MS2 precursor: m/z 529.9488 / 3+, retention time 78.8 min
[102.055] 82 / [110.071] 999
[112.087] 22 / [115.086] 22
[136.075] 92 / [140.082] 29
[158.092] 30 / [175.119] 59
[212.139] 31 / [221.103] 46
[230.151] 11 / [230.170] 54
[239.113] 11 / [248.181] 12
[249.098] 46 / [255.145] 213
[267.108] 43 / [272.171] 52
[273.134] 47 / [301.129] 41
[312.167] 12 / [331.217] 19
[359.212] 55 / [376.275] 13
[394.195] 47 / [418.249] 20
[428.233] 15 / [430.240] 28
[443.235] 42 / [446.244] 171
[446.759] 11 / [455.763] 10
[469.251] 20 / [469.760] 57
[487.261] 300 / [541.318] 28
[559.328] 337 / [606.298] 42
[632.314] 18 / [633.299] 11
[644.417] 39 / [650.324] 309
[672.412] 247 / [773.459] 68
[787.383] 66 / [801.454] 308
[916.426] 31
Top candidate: (tmt)-ESLLEHYGGTPR
Chance of being right: 0.99
Chemical formula: C67[13C]4H111N18[15N]O22 | Backbone bonds with an ion: 10 of 11 | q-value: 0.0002 | Stretches of unproven order: G9-T10
What each peak is:
m/z 102.055: E immonium
m/z 110.071: H immonium
m/z 112.087: R-NH3 immonium
m/z 136.075: Y immonium
m/z 158.092: y1-NH3
m/z 175.119: y1
m/z 230.170: cleaved tag
m/z 239.113: internal EH-CO
m/z 249.098: internal EH-H2O
m/z 255.145: y2-NH3
m/z 267.108: internal EH
m/z 272.171: y2
m/z 273.134: internal HY-CO
m/z 301.129: internal HY
m/z 331.217: a1
m/z 359.212: b1
m/z 394.195: y7^2
m/z 418.249: a2
m/z 428.233: b2-H2O
m/z 430.240: y4
m/z 446.244: b2
m/z 469.251: y5-H2O
m/z 469.760: b6^2
m/z 487.261: y5
m/z 541.318: b3-H2O
m/z 559.328: b3
m/z 632.314: y6-H2O
m/z 633.299: y6-NH3
m/z 644.417: a4
m/z 650.324: y6
m/z 672.412: b4
m/z 773.459: a5
m/z 787.383: y7
m/z 801.454: b5
m/z 916.426: y8

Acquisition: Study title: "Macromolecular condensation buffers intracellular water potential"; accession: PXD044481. Species: Mus musculus. The sample: material: primary lung fibroblasts; tmt channels: control, hypoosmotic, hyperosmotic, low temperature, high temperature (duplicates) mixed in one run. Digestion protease: trypsin. MS/MS on Q Exactive, fragmentation by HCD.